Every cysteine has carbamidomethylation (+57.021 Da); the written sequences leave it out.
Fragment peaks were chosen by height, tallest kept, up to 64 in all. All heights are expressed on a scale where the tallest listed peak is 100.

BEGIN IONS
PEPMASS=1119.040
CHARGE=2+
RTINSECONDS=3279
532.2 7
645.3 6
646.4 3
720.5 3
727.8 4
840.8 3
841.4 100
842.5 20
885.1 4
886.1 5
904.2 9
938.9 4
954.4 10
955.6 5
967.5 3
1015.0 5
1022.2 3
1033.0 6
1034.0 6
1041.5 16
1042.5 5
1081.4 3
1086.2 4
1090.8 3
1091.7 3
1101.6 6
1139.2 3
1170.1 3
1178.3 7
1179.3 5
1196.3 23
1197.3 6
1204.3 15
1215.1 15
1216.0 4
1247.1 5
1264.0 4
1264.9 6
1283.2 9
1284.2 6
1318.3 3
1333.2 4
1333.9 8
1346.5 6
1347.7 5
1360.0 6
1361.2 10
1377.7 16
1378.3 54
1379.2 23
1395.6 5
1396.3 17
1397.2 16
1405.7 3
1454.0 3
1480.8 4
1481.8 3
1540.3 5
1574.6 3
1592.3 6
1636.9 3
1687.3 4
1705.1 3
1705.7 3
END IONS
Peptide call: SSFFCQFEYSIPVIEEVR (0.99)
Elemental formula: C103H149N23O31S
Theoretical neutral mass: 2236.0511 Da
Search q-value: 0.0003
Protein: Outer membrane protein assembly factor BamA (Amuc_1053, B2UQZ4)
Location: 723-740
Species: Akkermansia muciniphila
Precursor neutral mass: 2236.065 Da
Ion assignments: 532.2 y4 | 645.3 y5 | 841.4 y7 | 954.4 y8 | 1041.5 y9 | 1204.3 y10 | 904.2 b7 | 1196.3 b9 | 1283.2 b10 | 1396.3 b11 | 1705.7 b14 | 886.1 b7-18 | 1178.3 b9-18 | 1378.3 b11-18 | 1574.6 b13-18 | 646.4 y5 M+1 | 842.5 y7 M+1 | 1042.5 y9 M+1 | 1197.3 b9 M+1 | 1284.2 b10 M+1 | 1379.2 b11-18 M+1 | 1397.2 b11 M+1

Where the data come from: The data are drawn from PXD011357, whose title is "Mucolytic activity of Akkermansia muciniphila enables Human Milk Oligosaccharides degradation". organism=Akkermansia muciniphila ATCC BAA-835. Experimental condition: strain: Muc T (ATCC BAA-835); material: cells; genotype: wild type; medium: basal medium with 0.5% purified mucin; time: 15 h. Digestion protease: trypsin. Mass spectrometer LTQ Orbitrap, fragmentation CID. MS2 resolution: low (0.5 m/z tolerance).